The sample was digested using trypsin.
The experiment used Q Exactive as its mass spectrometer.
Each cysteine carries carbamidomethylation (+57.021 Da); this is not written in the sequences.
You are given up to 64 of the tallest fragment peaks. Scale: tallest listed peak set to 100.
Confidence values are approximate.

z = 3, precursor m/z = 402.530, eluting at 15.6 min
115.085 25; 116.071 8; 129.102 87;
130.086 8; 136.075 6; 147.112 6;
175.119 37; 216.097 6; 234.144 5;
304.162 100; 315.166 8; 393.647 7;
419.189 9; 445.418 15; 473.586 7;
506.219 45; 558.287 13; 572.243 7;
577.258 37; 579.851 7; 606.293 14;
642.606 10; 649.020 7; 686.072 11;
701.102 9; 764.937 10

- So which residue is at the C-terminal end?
  It is arginine (R).

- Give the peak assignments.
  y1 +R = 175.119, y2 +E = 304.162, y3 +D = 419.189, y4 +S = 506.219, y5 +A = 577.258, b6 = 558.287, b7(2+) +A = 315.166, int. TGG = 216.097

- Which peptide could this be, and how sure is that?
  DKTGGVAASDER
ID confidence: 0.99

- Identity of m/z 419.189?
  At m/z 419.189: y3, corresponding to the last 3 residues (DER), charge 1+.

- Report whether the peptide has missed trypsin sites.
  1, on the C-terminal side of K2.

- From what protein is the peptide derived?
  4-alpha-glucanotransferase (FUT82_07830, A0A0B7GU09, Treponema phagedenis), residues 631 to 642.

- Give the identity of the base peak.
  m/z 304.162 represents y2, namely the last 2 residues (ER), charge 1+.